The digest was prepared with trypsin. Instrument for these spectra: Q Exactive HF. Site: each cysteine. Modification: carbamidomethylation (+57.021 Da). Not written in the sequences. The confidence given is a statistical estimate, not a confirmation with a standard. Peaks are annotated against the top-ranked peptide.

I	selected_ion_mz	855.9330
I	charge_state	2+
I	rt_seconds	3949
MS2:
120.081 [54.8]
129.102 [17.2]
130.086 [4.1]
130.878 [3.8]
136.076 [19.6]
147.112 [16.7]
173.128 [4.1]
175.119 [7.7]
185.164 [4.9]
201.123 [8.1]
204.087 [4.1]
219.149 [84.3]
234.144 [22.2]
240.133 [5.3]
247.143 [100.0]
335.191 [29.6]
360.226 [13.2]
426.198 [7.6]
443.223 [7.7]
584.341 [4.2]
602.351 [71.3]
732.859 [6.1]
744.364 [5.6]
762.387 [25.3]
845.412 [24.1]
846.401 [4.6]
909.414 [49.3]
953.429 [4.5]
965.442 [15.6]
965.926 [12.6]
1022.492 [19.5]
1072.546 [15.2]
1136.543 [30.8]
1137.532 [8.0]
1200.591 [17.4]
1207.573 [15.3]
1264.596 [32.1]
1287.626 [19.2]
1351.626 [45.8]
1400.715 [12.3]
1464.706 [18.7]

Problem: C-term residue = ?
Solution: That is lysine (K).

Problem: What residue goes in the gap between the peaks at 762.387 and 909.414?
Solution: The spacing of 147.027 matches methionine (M) with oxidation, whose residue mass is 147.035.

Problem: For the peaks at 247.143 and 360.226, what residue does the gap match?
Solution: Peak-to-peak difference 113.083; matches leucine or isoleucine (L/I), residue mass 113.084.

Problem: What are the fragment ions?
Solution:
  147.112 y1+ +K
  234.144 y2+ +S
  335.191 y3+ +T
  602.351 y6+ +PGL
  762.387 y7+ +C
  909.414 y8+ +M[+15.9949]
  1022.492 y9+ +I
  1136.543 y10+ +N
  1207.573 y11+ +A
  1264.596 y12+ +G
  1351.626 y13+ +S
  1464.706 y14+ +L
  732.859 y14++
  247.143 b2+ +FV
  360.226 b3+ +L
  129.102 y1-H2O+
  130.086 y1-NH3+
  584.341 y6-H2O+
  744.364 y7-H2O+
  845.412 y8-CH4SO+
  1072.546 y10-CH4SO+
  1287.626 y13-CH4SO+
  1400.715 y14-CH4SO+
  219.149 a2+
  173.128 internal LS-CO
  201.123 internal LS
  120.081 imm. F

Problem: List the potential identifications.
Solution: FVLSGANIM[+15.9949]CPGLTSK
Match probability: 99%
Not ruled out: -

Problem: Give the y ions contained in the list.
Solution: y1, y2, y3, y6, y7, y8, y9, y10, y11, y12, y13 and y14.

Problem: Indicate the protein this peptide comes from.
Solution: PUA domain-containing protein (100117852, A0A7M7G8K6), residues 105 to 120.

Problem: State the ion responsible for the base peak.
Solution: At m/z 247.143 the ion is b2+, which denotes the first 2 residues (FV), charge 1+.